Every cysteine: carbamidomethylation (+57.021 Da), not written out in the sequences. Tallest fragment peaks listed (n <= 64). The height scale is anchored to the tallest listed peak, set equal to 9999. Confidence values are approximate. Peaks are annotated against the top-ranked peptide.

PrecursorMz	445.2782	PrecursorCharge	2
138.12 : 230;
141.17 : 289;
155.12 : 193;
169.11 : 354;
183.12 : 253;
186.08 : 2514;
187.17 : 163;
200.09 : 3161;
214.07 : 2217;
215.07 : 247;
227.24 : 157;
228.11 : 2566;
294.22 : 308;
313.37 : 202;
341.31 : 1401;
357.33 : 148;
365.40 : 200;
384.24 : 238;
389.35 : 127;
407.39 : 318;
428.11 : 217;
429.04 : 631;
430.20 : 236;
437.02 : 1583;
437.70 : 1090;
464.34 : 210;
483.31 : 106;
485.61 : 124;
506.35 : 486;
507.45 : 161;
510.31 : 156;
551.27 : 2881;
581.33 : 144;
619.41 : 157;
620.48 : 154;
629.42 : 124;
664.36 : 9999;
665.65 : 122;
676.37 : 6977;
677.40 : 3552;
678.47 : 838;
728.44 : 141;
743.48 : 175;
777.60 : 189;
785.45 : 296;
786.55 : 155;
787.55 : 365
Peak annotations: 407.39 y3 +FLK; 506.35 y4 +V; 676.37 y6 +GL; 214.07 b2 +NV; 384.24 b4 +GL; 186.08 a2; 507.45 y4 isotope; 677.40 y6 isotope
Match: NVGLVFLK [99%]
Calculated monoisotopic mass: 888.5433 Da
Bond coverage: 3 of 7
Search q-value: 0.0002
From protein: 60S acidic ribosomal protein P0 (CGI_10010682, K1QWX2)
Location: 85-92
Protein's organism: Magallana gigas
Order not fixed by the main ion series: N1-V2, G3-L4, F6-K8

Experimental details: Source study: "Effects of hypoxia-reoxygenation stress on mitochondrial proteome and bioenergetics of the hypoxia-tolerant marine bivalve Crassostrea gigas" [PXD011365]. The origin of the sample is Magallana gigas. Sample details: material: gill mitochondria; extract: phosphoprotein-enriched mitochondrial proteins. Proteins were cut into peptides with trypsin. Fragments were measured at unit resolution, so match them within 0.5 m/z.